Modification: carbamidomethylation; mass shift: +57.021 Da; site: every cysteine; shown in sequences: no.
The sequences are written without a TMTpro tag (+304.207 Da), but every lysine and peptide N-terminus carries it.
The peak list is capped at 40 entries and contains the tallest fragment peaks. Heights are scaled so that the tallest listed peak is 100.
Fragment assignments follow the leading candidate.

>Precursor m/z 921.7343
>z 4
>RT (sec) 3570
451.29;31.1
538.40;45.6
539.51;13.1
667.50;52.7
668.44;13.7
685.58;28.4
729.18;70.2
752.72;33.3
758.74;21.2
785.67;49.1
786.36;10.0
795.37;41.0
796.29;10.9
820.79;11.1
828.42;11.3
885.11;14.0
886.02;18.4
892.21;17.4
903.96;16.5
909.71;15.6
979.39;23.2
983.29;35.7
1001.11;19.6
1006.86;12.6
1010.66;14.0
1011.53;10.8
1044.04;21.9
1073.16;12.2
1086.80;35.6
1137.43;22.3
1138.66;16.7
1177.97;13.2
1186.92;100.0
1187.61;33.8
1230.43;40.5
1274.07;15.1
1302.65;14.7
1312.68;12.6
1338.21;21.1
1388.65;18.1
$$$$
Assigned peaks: y1 +K at 451.29; y2 +S at 538.40; y3 +E at 667.50; y5 +GA at 795.37; y6 +N at 909.71; y7 +T at 1010.66; y11 at 1312.68; b6 2+ at 685.58; b7 2+ +S at 729.18; b9 2+ +PT at 828.42; b10 2+ +N at 885.11; b14 2+ at 1086.80; b15 2+ +T at 1137.43; b16 2+ +V at 1186.92; b17 2+ +S at 1230.43; b18 2+ +S at 1274.07; b19 2+ +G at 1302.65; b21 2+ +AT at 1388.65; b12 2+ or b3 at 979.39; y2 isotope at 539.51; y3 isotope at 668.44; y5 isotope at 796.29; y7 isotope at 1011.53
Interpretation: IKENEFSPTNSTSQTVSSGATNGAESK, 99%
Modifications: only the fixed ones
Elemental formula: C137[13C]21H258N36[15N]6O57
Precursor error: -0.7 ppm
Bonds covered: 16 of 26
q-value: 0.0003
Residues the ladder does not order: I1-F6, P8-T9, S11-Q14, G23-A24

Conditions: The analysed material came from Homo sapiens. Conditions of this sample: strain: HEK293T; material: cell lysate, soluble fraction after heating; treatment: thermal gradient 42-62 °C (PISA); fraction: 3. Proteolysis was carried out with trypsin. Recorded with CID fragmentation (instrument: Orbitrap Eclipse). Low-resolution MS/MS; allow 0.5 m/z on fragment masses.